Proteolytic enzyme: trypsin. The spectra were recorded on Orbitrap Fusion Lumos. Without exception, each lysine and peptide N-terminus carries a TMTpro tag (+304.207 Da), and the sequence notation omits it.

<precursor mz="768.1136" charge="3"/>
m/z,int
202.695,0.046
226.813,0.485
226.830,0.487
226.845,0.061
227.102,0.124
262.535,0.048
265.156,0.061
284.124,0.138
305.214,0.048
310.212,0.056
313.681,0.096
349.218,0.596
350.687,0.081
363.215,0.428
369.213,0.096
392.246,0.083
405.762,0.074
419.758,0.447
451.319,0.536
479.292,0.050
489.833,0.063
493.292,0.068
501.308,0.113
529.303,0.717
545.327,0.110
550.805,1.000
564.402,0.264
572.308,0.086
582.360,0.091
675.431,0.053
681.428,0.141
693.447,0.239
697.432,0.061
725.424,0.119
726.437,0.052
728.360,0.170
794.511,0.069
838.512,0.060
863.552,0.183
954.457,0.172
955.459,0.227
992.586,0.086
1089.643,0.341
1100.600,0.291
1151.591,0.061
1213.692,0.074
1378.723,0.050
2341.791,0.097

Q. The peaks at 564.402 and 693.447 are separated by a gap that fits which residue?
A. Observed 129.045, residue mass 129.043, matched to glutamate (E).

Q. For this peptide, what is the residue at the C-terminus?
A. The residue is lysine (K).

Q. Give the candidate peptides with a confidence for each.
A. SHPVIFDIPEGIEIK - very high, 99%

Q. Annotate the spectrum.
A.
- y1, 451.319
- y2, 564.402
- y3, 693.447
- y5, 863.552
- y6, 992.586
- y7, 1089.643
- y7++, 545.327
- b1, 392.246
- b2, 529.303
- b2++, 265.156
- b3++, 313.681
- b4, 725.424
- b4++, 363.215
- b5, 838.512
- b5++, 419.758
- b6++, 493.292
- b7, 1100.600
- b7++, 550.805
- b8, 1213.692
- y3-H2O, 675.431
- a2, 501.308
- a4, 697.432
- int PE, 227.102
- int PEG, 284.124
- int PVI, 310.212
- int PVIFD, 572.308
- tag ion, 305.214